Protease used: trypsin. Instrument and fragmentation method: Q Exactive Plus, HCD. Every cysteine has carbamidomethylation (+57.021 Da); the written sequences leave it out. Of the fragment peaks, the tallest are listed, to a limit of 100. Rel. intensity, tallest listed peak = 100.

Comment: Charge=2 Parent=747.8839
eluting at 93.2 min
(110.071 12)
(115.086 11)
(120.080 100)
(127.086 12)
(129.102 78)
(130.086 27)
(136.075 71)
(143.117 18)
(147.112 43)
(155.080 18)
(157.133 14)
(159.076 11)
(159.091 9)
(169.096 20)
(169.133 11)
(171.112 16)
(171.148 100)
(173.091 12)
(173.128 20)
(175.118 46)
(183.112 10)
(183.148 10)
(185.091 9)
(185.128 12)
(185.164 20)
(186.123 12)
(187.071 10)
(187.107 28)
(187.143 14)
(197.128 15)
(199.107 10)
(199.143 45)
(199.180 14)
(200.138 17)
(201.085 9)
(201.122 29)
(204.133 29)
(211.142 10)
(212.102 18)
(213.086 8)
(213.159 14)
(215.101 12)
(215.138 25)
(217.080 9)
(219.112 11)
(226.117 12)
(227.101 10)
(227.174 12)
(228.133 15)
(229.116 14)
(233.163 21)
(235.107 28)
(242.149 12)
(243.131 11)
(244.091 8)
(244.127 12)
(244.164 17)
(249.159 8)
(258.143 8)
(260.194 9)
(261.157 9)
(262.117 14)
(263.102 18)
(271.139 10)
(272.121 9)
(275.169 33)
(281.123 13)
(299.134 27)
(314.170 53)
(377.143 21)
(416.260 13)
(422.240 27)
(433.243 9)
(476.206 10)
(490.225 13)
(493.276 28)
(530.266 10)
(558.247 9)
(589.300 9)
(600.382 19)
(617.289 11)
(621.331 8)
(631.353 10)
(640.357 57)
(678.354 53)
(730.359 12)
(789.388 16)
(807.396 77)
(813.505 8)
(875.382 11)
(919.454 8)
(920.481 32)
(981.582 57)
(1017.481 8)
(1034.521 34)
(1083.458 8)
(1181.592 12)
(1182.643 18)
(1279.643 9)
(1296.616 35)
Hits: {"VVDFNIEGQAFAGK": "near certain"}
Molecular formula: C68H103N17O21; Theoretical neutral mass: 1493.7514 Da; Precursor error: +1.2 ppm; Share of listed intensity explained: 44%; Cleavages seen: 12 of 13; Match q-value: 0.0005; Precursor neutral mass: 1493.753 Da; Residues whose order the peaks leave open: none
Annotation: 120.080 -> F immonium; 129.102 -> y1-H2O; 130.086 -> y1-NH3; 147.112 -> y1; 171.148 -> a2; 186.123 -> y2-H2O; 187.107 -> y2-NH3; 199.143 -> b2; 204.133 -> y2; 258.143 -> y3-NH3; 275.169 -> y3; 314.170 -> b3; 377.143 -> int DFN; 422.240 -> y4; 490.225 -> int DFNI; 493.276 -> y5; 621.331 -> y6; 678.354 -> y7; 789.388 -> y8-H2O; 807.396 -> y8; 920.481 -> y9; 1034.521 -> y10; 1181.592 -> y11; 1296.616 -> y12